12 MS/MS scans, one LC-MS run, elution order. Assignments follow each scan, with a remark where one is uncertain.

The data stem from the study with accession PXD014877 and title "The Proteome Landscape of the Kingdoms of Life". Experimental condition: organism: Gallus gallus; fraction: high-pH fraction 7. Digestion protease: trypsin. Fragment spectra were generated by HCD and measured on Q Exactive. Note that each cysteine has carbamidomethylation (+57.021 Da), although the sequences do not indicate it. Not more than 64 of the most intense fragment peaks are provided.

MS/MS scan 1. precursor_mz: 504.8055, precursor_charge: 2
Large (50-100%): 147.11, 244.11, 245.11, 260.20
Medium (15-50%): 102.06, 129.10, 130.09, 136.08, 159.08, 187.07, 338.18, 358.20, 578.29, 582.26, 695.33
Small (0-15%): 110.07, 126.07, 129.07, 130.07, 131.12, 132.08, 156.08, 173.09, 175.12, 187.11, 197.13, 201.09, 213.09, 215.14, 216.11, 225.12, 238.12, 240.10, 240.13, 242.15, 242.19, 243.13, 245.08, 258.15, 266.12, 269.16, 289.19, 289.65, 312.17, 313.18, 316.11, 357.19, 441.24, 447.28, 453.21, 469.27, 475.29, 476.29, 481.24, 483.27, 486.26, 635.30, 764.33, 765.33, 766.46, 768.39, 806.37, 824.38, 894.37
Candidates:
#1 LQALVAAGHK via the M+1 peak 50%
Peak identities: {"Imm-H": 110.07, "y1-H2O": 129.10, "y1-NH3": 130.09, "y1": 147.11, "b2-NH3": 225.12, "b2": 242.15, "b3": 313.18, "y5": 483.27, "y8": 766.46}

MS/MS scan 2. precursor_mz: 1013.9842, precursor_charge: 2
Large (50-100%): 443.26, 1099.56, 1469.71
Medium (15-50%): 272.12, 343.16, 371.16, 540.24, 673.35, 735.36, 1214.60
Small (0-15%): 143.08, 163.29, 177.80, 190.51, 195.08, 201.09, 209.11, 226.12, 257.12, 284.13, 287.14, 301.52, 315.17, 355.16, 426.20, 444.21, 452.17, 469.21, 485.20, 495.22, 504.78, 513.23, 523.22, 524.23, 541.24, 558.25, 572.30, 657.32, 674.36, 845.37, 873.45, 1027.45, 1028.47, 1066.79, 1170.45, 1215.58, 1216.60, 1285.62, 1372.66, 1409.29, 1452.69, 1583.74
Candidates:
#1 AAEATNPSADPETVTEPQAK 99%
Elemental formula: C84H135N23O35 | Monoisotopic mass: 2025.9491 Da | Bonds covered: 13 of 19 | Organism: Gallus gallus | Order taken from the database: P11-E12, T13-V14, P17-K20
Peak identities: {"b2": 143.08, "int AE": 201.09, "int PQ": 226.12, "b3": 272.12, "int ADP": 284.13, "int ATN": 287.14, "a4": 315.17, "b4": 343.16, "int EPQ": 355.16, "int PSAD": 371.16, "b5-H2O": 426.20, "y4": 443.26, "b5": 444.21, "b6-H2O": 540.24, "b6": 558.25, "y5": 572.30, "y6": 673.35, "y14 2+": 735.36, "y8": 873.45, "y10": 1099.56, "y11": 1214.60, "y12": 1285.62, "y13": 1372.66, "y14-NH3": 1452.69, "y14": 1469.71, "y15": 1583.74}

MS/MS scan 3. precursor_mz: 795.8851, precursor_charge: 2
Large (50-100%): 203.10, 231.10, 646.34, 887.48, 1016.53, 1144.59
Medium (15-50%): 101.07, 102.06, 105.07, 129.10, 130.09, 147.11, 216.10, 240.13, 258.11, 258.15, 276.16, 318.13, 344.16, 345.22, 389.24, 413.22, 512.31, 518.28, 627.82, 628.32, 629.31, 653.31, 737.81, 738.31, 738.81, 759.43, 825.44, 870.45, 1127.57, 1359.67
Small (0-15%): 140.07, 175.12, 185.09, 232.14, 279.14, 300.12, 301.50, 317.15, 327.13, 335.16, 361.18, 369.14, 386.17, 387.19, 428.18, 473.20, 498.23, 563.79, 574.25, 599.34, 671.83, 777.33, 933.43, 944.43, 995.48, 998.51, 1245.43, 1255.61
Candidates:
#1 TESQQEQIQELEK via the M+1 peak 99%
Elemental formula: C65H108N18O28 | Monoisotopic mass: 1588.7580 Da | Bonds covered: 11 of 12 | Organism: Gallus gallus | Order taken from the database: T1-E2
Peak identities: {"Imm-Q": 101.07, "Imm-E": 102.06, "y1-H2O": 129.10, "y1-NH3": 130.09, "y1": 147.11, "a2": 203.10, "int SQ": 216.10, "b2": 231.10, "int QE": 258.11, "y2-H2O": 258.15, "y2": 276.16, "b3-H2O": 300.12, "b3": 318.13, "int SQQ": 344.16, "int QQE": 386.17, "y3": 389.24, "b4-H2O": 428.18, "int ESQQ": 473.20, "y4": 518.28, "y9-H2O 2+": 563.79, "b5": 574.25, "y10-H2O 2+": 627.82, "y10-H2O 2+ M+1": 628.32, "y5-NH3": 629.31, "y5": 646.34, "y11-NH3 2+": 671.83, "y6": 759.43, "y7-NH3": 870.45, "y7": 887.48, "b8": 944.43, "y8-H2O": 998.51, "y8": 1016.53, "y9-NH3": 1127.57, "y9": 1144.59, "y10-NH3": 1255.61, "y11": 1359.67}

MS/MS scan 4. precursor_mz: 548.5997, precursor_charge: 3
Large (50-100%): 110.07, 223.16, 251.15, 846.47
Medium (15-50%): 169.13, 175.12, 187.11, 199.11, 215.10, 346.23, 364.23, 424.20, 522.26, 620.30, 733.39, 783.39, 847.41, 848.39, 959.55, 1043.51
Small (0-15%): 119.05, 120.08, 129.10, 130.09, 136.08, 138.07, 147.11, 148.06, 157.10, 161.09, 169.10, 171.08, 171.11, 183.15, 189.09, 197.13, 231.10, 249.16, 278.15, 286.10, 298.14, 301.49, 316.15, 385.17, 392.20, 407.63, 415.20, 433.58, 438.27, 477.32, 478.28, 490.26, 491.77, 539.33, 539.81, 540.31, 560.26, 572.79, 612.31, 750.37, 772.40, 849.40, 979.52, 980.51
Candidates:
#1 VDTSPTPVPW[Trp->Kynurenin]HTM[Oxidation]R 85%
Elemental formula: C71H110N20O23S | Monoisotopic mass: 1642.7773 Da | Bonds covered: 7 of 13 | Organism: Gallus gallus | Order taken from the database: V1-D2, S4-P5, P7-V8, P9-W10, H11-M13
Peak identities: {"Imm-H": 110.07, "y1": 175.12, "a2": 187.11, "b2": 215.10, "b3-H2O": 298.14, "b3": 316.15, "b4-H2O": 385.17, "y6-CH4SO 2+": 392.20, "y6-H2O 2+": 415.20, "y6 2+": 424.20, "y8 2+": 522.26, "y4": 560.26, "y9 2+": 572.79, "y10-H2O 2+": 612.31, "y6-CH4SO": 783.39, "y8-CH4SO": 979.52, "y8": 1043.51}

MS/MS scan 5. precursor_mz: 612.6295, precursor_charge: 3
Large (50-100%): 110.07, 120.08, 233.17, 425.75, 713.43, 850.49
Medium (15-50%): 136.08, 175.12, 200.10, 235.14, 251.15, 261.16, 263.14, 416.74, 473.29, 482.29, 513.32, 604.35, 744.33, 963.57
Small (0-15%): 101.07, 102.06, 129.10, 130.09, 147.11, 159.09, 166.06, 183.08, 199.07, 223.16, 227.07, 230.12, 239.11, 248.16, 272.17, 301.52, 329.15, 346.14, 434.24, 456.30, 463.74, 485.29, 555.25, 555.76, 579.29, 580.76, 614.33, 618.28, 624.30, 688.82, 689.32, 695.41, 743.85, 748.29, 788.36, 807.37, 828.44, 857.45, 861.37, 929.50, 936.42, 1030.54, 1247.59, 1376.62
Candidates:
#1 FLAQEGCTTGTHVWTK 99%
Elemental formula: C81H122N22O25S | Monoisotopic mass: 1834.8672 Da | Bonds covered: 9 of 15 | Organism: Gallus gallus | Order taken from the database: F1-L2, A3-Q4, G6-C7, G10-V13
Peak identities: {"Imm-Q": 101.07, "Imm-E": 102.06, "Imm-H": 110.07, "Imm-F": 120.08, "y1-H2O": 129.10, "y1-NH3": 130.09, "y1": 147.11, "Imm-W": 159.09, "a2": 233.17, "y2": 248.16, "b2": 261.16, "int AQE": 329.15, "y3": 434.24, "y11 2+": 624.30, "y12 2+": 688.82, "y13-H2O 2+": 743.85, "y13-NH3 2+": 744.33, "y14 2+": 788.36, "y7": 828.44, "y8": 929.50, "y9": 1030.54, "y11": 1247.59, "y12": 1376.62}

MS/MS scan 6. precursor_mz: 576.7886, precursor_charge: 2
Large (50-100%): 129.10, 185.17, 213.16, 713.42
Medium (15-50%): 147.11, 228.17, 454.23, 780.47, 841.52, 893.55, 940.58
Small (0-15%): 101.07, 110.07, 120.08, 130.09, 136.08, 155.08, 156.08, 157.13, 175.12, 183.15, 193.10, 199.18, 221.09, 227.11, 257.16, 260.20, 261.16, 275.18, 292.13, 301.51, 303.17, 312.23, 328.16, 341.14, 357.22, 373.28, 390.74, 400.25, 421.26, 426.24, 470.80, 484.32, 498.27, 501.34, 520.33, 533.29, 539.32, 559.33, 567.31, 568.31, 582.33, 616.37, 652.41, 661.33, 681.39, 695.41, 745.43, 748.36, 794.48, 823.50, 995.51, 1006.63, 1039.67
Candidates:
#1 GYALSYGITAH 85%
Elemental formula: C53H77N13O16 | Monoisotopic mass: 1151.5611 Da | Bonds covered: 8 of 10 | Organism: Gallus gallus | Order taken from the database: G1-Y2, G7-I8
Peak identities: {"Imm-H": 110.07, "Imm-Y": 136.08, "y1": 156.08, "a2": 193.10, "b2": 221.09, "y2": 227.11, "b3": 292.13, "y3": 328.16, "y5": 498.27, "y6": 661.33, "y7": 748.36}

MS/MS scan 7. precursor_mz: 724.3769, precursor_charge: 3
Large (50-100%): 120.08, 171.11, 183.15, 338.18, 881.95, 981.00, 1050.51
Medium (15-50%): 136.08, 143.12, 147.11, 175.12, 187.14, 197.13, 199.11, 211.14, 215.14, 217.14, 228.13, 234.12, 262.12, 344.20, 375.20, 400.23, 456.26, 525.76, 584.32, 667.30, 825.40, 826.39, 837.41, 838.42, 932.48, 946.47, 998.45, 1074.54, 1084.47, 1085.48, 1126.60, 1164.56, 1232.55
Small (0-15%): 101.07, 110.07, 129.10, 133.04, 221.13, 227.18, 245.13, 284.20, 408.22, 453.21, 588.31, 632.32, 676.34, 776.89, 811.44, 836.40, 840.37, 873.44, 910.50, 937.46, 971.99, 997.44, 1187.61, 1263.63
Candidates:
#1 PLPTPIGTMHSEVQVQPPSR 90%
Elemental formula: C95H155N27O29S | Monoisotopic mass: 2170.1205 Da | Bonds covered: 11 of 19 | Organism: Gallus gallus | Order taken from the database: P1-L2, P5-I6, G7-M9, S11-E12, Q14-V15, P17-S19
Peak identities: {"Imm-Q": 101.07, "Imm-H": 110.07, "y1": 175.12, "a2": 183.15, "b2": 211.14, "int HSEV": 453.21, "y4": 456.26, "y5": 584.32, "y11 2+": 632.32, "y14 2+": 776.89, "y7": 811.44, "y16-NH3 2+": 873.44, "y16 2+": 881.95, "y8": 910.50, "y17 2+": 932.48, "b18-H2O 2+": 946.47, "y18-H2O 2+": 971.99, "y18 2+": 981.00, "y10": 1126.60, "y11": 1263.63}

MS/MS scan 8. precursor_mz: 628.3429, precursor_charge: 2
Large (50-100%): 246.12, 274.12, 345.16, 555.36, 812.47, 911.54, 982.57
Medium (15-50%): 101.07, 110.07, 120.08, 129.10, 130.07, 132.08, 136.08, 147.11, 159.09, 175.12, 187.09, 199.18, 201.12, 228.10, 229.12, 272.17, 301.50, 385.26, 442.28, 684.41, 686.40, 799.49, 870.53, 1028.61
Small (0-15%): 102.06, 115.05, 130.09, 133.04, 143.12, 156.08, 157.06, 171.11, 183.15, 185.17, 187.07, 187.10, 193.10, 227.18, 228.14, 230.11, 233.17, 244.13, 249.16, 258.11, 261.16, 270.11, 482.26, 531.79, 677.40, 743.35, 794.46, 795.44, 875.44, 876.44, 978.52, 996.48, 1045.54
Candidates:
#1 SWAVQEGLLPR 99%
Elemental formula: C57H90N16O16 | Monoisotopic mass: 1254.6721 Da | Bonds covered: 8 of 10 | Organism: Gallus gallus | Order taken from the database: S1-W2, G7-L8
Peak identities: {"Imm-Q": 101.07, "Imm-E": 102.06, "int AV-CO": 143.12, "Imm-W": 159.09, "int AV": 171.11, "y1": 175.12, "int EG": 187.07, "int LL-CO": 199.18, "int LL": 227.18, "int VQ": 228.14, "int QE-CO": 230.11, "a2": 246.12, "int QE": 258.11, "y2": 272.17, "b2": 274.12, "b3": 345.16, "y3": 385.26, "y5": 555.36, "y6": 684.41, "y7-H2O": 794.46, "y7-NH3": 795.44, "y7": 812.47, "y8": 911.54, "y9": 982.57}

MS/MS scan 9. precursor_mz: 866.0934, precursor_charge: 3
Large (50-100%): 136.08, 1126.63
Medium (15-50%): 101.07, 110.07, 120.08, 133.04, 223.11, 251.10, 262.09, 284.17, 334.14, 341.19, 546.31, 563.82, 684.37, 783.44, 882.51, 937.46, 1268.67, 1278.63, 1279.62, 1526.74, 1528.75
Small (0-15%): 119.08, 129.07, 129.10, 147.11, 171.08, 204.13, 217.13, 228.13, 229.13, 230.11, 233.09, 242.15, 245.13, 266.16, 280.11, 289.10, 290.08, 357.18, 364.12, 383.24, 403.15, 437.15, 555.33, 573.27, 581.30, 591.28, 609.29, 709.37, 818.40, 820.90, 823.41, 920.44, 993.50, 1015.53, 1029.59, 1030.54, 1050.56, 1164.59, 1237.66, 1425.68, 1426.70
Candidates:
#1 YSTSGISELQNCQPFVVETLHGK via the M+2 peak 99%
Elemental formula: C113H176N30O38S | Monoisotopic mass: 2593.2483 Da | Bonds covered: 11 of 22 | Order taken from the database: Y1-S2, T3-I6, S7-Q10, N11-Q13, P14-F15, T19-L20
Peak identities: {"Imm-Q": 101.07, "Imm-H": 110.07, "Imm-F": 120.08, "y1-H2O": 129.10, "Imm-C(cam)": 133.04, "Imm-Y": 136.08, "y1": 147.11, "y2": 204.13, "int PF-CO": 217.13, "a2": 223.11, "b2-H2O": 233.09, "int LQ": 242.15, "int PF": 245.13, "b2": 251.10, "int CQ": 289.10, "b3-H2O": 334.14, "y3": 341.19, "y5": 555.33, "y10 2+": 563.82, "a6": 581.30, "b6-H2O": 591.28, "b6": 609.29, "y6": 684.37, "y7": 783.44, "y8": 882.51, "b9-H2O": 920.44, "y17 2+": 993.50, "y10": 1126.63, "y11-NH3": 1237.66, "y13": 1528.75}

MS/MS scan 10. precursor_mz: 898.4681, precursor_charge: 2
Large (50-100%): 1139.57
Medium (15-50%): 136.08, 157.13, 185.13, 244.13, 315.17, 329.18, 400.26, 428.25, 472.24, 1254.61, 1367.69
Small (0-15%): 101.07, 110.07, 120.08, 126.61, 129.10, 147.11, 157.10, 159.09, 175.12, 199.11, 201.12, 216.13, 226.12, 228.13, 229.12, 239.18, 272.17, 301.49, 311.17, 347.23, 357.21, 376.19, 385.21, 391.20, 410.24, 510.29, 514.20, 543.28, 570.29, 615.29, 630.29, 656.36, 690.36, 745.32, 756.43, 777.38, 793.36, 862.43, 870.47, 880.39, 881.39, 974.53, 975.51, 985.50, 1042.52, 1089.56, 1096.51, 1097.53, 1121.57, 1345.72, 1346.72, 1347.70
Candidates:
#1 AISGVLDPGN[Deamidated]NFVYSIK via the M+1 peak 85%
#2 AISGVLDPGNN[Deamidated]FVYSIK via the M+1 peak 5%
Elemental formula: C82H127N19O26 | Monoisotopic mass: 1793.9200 Da | Bonds covered: 12 of 16 | Organism: Gallus gallus | Order taken from the database: A1-I2, S3-G4, F12-V13, S15-I16
Peak identities under the best match: {"Imm-F": 120.08, "y1-H2O": 129.10, "Imm-Y": 136.08, "y1": 147.11, "int GV": 157.10, "a2": 157.13, "b2": 185.13, "int IS": 201.12, "int SGV-H2O": 226.12, "int LD": 229.12, "int SGV": 244.13, "b4-H2O": 311.17, "b4": 329.18, "y3": 347.23, "int ISGV": 357.21, "int GVLD": 385.21, "a5": 400.26, "b5-H2O": 410.24, "b5": 428.25, "y4": 510.29, "y10 2+": 570.29, "int PGN[Deamidated]NFV": 630.29, "b7": 656.36, "y6": 756.43, "y7": 870.47, "y8": 985.50, "y9": 1042.52, "y10-H2O": 1121.57, "y10": 1139.57, "y11": 1254.61, "y12": 1367.69}

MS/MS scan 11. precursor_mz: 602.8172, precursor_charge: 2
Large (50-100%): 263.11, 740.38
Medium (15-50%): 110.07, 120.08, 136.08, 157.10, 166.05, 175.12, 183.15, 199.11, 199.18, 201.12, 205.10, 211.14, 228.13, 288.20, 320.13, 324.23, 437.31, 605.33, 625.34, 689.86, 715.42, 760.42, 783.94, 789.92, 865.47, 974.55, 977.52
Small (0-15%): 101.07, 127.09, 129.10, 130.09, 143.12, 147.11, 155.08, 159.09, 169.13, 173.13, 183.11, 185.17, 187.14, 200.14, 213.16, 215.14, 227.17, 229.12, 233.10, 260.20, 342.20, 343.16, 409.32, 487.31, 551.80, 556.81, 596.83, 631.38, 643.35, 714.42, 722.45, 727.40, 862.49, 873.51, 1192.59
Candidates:
#1 IPIIIGDYGPM[Oxidation] 99%
Elemental formula: C56H89N11O16S | Monoisotopic mass: 1203.6209 Da | Bonds covered: 7 of 10 | Organism: Gallus gallus | Order taken from the database: I1-P2, I5-D7
Peak identities: {"Imm-Y": 136.08, "y1": 166.05, "a2": 183.15, "y2-CH4SO": 199.11, "b2": 211.14, "y2": 263.11, "y3": 320.13, "b3": 324.23, "a4": 409.32, "b4": 437.31, "b7": 722.45}

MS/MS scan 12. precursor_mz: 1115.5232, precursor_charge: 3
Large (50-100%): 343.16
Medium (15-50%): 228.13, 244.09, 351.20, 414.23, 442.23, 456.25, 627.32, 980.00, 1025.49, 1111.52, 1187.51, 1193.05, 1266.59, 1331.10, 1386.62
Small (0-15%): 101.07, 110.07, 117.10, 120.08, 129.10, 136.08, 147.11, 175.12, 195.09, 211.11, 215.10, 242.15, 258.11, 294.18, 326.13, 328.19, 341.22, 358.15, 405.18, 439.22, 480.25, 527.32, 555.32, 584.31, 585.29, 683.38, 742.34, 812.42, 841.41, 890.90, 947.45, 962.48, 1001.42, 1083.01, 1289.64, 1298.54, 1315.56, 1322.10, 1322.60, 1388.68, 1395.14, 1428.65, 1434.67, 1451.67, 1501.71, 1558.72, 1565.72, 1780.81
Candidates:
#1 VQDVLQEFYGDGVLSQHLQGECVDFEGFK via the M+1 peak 99%
Elemental formula: C149H219N37O49S | Monoisotopic mass: 3342.5503 Da | Bonds covered: 23 of 28 | Organism: Gallus gallus | Order taken from the database: V1-Q2, G12-V13, S15-Q16, G20-C22
Peak identities: {"Imm-Q": 101.07, "Imm-H": 110.07, "Imm-F": 120.08, "y1-H2O": 129.10, "Imm-Y": 136.08, "y1": 147.11, "b2-NH3": 211.11, "int DV": 215.10, "b2": 228.13, "int LQ": 242.15, "int QD": 244.09, "int QE": 258.11, "y2": 294.18, "b3-NH3": 326.13, "int DVL": 328.19, "int VLQ": 341.22, "b3": 343.16, "y3": 351.20, "int QEF": 405.18, "a4": 414.23, "b4": 442.23, "int QDVL": 456.25, "y4": 480.25, "b5": 555.32, "y5": 627.32, "b6": 683.38, "y6": 742.34, "b7": 812.42, "y7": 841.41, "y15 2+": 890.90, "y16 2+": 947.45, "y18 2+": 1025.49, "y19 2+": 1083.01, "y20 2+": 1111.52, "y10": 1187.51, "y21 2+": 1193.05, "y22 2+": 1266.59, "y11-NH3": 1298.54, "y11": 1315.56, "y23-H2O 2+": 1322.10, "y23-NH3 2+": 1322.60, "y23 2+": 1331.10, "y24-NH3 2+": 1386.62, "y24 2+": 1395.14, "y12": 1428.65, "y25 2+": 1451.67, "y27 2+": 1558.72, "y13": 1565.72, "y15": 1780.81}